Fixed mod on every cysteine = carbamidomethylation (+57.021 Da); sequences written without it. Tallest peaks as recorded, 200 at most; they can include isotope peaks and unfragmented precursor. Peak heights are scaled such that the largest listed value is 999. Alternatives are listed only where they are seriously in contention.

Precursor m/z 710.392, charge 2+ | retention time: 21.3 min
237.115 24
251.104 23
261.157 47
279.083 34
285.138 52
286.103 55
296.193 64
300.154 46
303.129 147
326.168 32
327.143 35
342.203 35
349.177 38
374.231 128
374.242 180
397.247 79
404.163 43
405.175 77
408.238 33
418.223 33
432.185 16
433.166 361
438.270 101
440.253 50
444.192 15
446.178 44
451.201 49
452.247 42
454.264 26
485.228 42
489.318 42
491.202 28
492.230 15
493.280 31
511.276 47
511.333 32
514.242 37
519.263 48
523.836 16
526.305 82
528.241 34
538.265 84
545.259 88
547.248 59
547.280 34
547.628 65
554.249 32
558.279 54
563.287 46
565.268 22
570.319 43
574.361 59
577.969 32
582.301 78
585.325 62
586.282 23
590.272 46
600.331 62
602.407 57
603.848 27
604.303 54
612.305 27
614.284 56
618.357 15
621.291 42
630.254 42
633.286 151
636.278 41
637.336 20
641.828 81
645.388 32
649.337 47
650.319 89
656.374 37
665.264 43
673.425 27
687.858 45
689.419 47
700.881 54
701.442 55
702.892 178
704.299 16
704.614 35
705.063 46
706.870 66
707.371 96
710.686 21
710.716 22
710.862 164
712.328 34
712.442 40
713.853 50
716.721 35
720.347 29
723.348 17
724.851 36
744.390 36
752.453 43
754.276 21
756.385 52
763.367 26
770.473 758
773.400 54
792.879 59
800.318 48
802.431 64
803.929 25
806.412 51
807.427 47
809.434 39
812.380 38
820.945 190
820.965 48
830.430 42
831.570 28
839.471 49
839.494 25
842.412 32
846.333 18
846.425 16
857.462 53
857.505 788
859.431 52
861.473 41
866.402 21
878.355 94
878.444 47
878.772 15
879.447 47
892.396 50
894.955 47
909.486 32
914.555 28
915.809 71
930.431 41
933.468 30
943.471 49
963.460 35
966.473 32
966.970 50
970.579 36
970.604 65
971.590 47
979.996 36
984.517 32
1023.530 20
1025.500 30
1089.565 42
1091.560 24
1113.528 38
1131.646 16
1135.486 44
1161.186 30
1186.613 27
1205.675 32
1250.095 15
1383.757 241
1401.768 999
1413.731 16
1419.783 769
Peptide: QSSFLSPVSILNK (secure)
PTMs: none; Monoisotopic mass: 1418.7769 Da; Intensity explained: 23%; Backbone bonds with an ion: 9 of 12; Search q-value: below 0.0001; Protein match: Protein SNQ2 (SNQ2, P32568); Protein positions: 1480-1492; Species: Saccharomyces cerevisiae; Order not fixed by the main ion series: Q1-S3, N12-K13
What each peak is: [(261.157, "y2"), (286.103, "b3-NH3"), (303.129, "b3"), (374.242, "y3"), (397.247, "internal LSPV"), (432.185, "b4-H2O"), (563.287, "b5"), (574.361, "y5"), (633.286, "b6-NH3"), (650.319, "b6"), (673.425, "y6"), (770.473, "y7"), (839.494, "y8-H2O"), (857.505, "y8"), (933.468, "b9"), (970.604, "y9")]

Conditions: Origin (species): Saccharomyces cerevisiae. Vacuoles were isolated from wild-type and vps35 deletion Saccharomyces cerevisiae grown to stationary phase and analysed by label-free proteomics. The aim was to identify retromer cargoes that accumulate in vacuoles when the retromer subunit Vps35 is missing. Sample details: strain: BY4741; material: isolated vacuoles; genotype: vps35 deletion; time: stationary phase. Enzyme: trypsin. Acquired on timsTOF Pro.